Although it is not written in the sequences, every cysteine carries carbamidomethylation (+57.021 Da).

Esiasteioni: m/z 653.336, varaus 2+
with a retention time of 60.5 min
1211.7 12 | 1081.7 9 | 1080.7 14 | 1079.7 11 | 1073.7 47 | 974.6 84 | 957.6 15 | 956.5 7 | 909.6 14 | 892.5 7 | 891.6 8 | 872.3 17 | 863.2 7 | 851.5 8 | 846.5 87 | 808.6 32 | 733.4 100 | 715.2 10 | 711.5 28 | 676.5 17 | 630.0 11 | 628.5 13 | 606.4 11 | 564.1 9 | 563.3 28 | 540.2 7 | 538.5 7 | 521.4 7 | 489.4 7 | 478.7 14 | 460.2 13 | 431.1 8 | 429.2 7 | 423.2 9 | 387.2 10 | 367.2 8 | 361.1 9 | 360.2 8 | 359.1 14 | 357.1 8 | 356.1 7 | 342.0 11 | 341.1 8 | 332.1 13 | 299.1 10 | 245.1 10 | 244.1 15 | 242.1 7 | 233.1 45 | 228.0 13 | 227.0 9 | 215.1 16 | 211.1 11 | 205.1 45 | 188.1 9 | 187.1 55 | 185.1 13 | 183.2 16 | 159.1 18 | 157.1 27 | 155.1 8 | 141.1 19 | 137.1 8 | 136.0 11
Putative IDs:
1. TMVQLGICAFR[+10.0083]	99%
Modified residues: a heavy SILAC label on R11 | Elemental formula: C50[13C]6H94N12[15N]4O15S2 | Matched intensity: 47% | Bonds covered: 7 of 10 | Order not shown by the fragments: T1-M2, C8-F10
Interpreted peaks:
  185.1 y1
  205.1 a2
  215.1 b2-H2O
  233.1 b2
  332.1 b3 or y2
  367.2 y6(2+)
  460.2 b4
  563.3 y4
  564.1 y4 13C
  676.5 y5
  733.4 y6
  846.5 y7
  957.6 b9-NH3 or y8-NH3
  974.6 y8
  1073.7 y9

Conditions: The origin of the sample is Homo sapiens. Conditions of this sample: strain: HEK293 Flp-In T-REx; material: whole cell lysate; medium: SILAC DMEM high glucose with 10% dialyzed FBS; time: 72 h after siRNA transfection; silac mix: TRABD siRNA versus non-targeting siRNA. Proteins were proteolysed with trypsin. How were the spectra acquired? On Orbitrap Ascend, using HCD. Fragment tolerance: 0.5 m/z.